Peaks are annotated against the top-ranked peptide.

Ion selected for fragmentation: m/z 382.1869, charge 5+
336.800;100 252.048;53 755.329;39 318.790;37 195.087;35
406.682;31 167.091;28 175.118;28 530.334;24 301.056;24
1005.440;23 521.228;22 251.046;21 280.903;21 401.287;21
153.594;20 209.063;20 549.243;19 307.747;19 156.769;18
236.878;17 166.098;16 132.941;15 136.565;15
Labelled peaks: 175.118 (y1 +R) | 521.228 (y3 +C(+57.02)W) | 755.329 (y5 +PH) | 1005.440 (y7 +SY)
Hits:
1. LLGHGSLSHSYPHC(+57.02)WR - high, 90%
Modified residues: carbamidomethylation on C14 | Calculated mass: 1905.9057 Da | Error: -4.0 ppm | Intensity explained: 17% | Source protein: Isoleucine--tRNA ligase (ileS, A0A0K2G8W7) | Residues: 404-419 | Taxon: Nitrospira moscoviensis | Stretches of unproven order: L1-H9, S10-Y11, P12-H13, C14-W15

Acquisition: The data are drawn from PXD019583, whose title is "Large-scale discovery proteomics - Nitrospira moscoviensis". Sample organism: Nitrospira moscoviensis. Sample conditions: run type: fraction series; strain: M-1; genome: NZ_CP011801.1; material: cells; medium: NOB mineral salts medium with nitrite; setting: membrane bioreactor, steady state; extract: soluble protein fraction, high pH reversed-phase fractionated; fraction: high pH fraction 7. Cleavage enzyme: trypsin. These spectra were measured on Q Exactive.